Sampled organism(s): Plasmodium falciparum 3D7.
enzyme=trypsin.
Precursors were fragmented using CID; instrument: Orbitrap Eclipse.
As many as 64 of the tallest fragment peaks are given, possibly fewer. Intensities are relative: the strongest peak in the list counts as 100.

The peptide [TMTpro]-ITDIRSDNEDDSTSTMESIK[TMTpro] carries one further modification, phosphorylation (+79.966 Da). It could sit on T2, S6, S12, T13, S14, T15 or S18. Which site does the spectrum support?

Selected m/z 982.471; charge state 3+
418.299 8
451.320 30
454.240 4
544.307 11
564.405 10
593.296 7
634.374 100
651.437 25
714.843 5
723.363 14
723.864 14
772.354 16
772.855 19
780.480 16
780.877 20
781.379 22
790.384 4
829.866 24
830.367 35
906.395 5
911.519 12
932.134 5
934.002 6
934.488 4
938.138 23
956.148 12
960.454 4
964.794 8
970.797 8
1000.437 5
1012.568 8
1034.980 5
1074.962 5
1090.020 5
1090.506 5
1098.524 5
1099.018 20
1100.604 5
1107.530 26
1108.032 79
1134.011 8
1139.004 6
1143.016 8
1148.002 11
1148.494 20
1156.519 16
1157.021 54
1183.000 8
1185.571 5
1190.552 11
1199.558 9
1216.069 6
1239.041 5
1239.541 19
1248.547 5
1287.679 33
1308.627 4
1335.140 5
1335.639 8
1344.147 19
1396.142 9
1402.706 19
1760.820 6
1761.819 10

Fits S6, not T2: b3 at 634.374 and y17++ at 1156.519. Looking at b11++ at 829.866, y9 at 1287.679 and y10 at 1402.706, the match is with S6, not with S12. The evidence from b11++ at 829.866, y9 at 1287.679 and y10 at 1402.706 fits S6 and not T13. S6 bears the modification, and the peptide is [TMTpro]-ITDIRS[Phospho]DNEDDSTSTMESIK[TMTpro].

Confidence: very high, 99%
Peak assignments:
- 418.30: b1
- 451.32: y1
- 544.31: b7-H3PO4++
- 564.41: y2
- 593.30: b7++
- 634.37: b3
- 651.44: y3
- 714.84: b9++
- 723.36: b10-H3PO4++
- 723.86: b10-H3PO4++ isotope
- 772.35: b10++
- 772.86: b10++ isotope
- 780.48: y4
- 780.88: b11-H3PO4++
- 781.38: b11-H3PO4++ isotope
- 829.87: b11++
- 830.37: b11++ isotope
- 911.52: y5
- 1012.57: y6
- 1074.96: b16-NH3++
- 1107.53: y17-H3PO4++
- 1156.52: y17++
- 1183.00: b18-NH3++
- 1239.04: b19-H2O++
- 1239.54: b19-NH3++
- 1287.68: y9
- 1402.71: y10
- 1760.82: y13
- 1761.82: y13 isotope